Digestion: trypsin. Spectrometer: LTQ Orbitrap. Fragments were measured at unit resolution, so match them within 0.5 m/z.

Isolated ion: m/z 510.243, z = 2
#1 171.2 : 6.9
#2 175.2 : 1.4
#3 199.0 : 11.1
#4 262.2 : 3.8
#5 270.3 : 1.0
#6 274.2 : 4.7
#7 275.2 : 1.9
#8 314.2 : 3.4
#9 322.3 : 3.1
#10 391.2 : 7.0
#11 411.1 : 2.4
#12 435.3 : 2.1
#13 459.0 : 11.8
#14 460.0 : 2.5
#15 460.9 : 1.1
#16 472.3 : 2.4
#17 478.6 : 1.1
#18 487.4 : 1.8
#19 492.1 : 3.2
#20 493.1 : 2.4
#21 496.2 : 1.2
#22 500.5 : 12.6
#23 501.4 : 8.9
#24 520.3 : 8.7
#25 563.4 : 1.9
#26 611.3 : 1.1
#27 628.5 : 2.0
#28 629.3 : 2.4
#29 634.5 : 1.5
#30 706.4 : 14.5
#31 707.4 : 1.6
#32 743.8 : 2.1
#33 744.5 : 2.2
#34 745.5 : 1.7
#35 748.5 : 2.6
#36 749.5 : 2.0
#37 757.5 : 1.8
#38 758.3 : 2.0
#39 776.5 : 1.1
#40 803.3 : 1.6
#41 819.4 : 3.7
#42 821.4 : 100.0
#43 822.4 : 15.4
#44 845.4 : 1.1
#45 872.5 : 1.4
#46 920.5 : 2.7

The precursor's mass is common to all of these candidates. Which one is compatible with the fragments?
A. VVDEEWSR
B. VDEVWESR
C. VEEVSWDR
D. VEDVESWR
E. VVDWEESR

E fits best. A count of matched b and y ions gives 11 for A, 8 for B, 5 for C, 4 for D and 15 for E.

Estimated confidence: high
Peak labels: 171.2 (a2), 175.2 (y1), 199.0 (b2), 262.2 (y2), 314.2 (b3), 391.2 (y3), 411.1 (y6(2+)), 472.3 (a4), 520.3 (y4), 629.3 (b5), 706.4 (y5), 707.4 (y5 isotope), 821.4 (y6), 822.4 (y6 isotope), 920.5 (y7)